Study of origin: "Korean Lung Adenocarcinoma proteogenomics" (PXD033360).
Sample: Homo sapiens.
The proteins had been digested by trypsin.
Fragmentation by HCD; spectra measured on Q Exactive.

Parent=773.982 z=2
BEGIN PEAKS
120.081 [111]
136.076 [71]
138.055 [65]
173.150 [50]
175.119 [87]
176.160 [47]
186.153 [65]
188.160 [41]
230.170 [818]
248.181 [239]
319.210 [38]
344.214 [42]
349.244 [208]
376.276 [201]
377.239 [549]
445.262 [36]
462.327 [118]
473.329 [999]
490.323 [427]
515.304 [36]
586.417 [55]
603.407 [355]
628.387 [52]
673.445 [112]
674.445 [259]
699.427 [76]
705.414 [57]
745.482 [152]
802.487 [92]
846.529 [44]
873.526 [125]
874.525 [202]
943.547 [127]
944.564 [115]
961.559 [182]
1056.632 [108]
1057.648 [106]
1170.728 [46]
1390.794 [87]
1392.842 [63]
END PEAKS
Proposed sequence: (tmt)-FILAAESLPK(tmt) (prob. 0.99)
Formula: C68[13C]8H125N13[15N]2O18 | Explained intensity: 83% | Cleavages seen: 9 of 9 | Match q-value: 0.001 | From protein: Collagen alpha-3(VI) chain (COL6A3, P12111) | Protein positions: 992-1001 | Species: Homo sapiens | Observed mass: 1545.949 Da | Peptide ends: one end was not made by the enzyme
Identified fragments:
m/z 473.329: y2
m/z 230.170: tag ion
m/z 377.239: b1
m/z 490.323: b2
m/z 603.407: b3
m/z 674.445: b4
m/z 349.244: a1
m/z 874.525: b6
m/z 376.276: y1
m/z 961.559: b7
m/z 745.482: b5
m/z 943.547: b7-H2O
m/z 873.526: y6
m/z 462.327: a2
m/z 944.564: y7
m/z 673.445: y4
m/z 120.081: F immonium
m/z 1056.632: b8-H2O
m/z 1057.648: y8
m/z 802.487: y5
m/z 586.417: y3
m/z 1170.728: y9
m/z 846.529: a6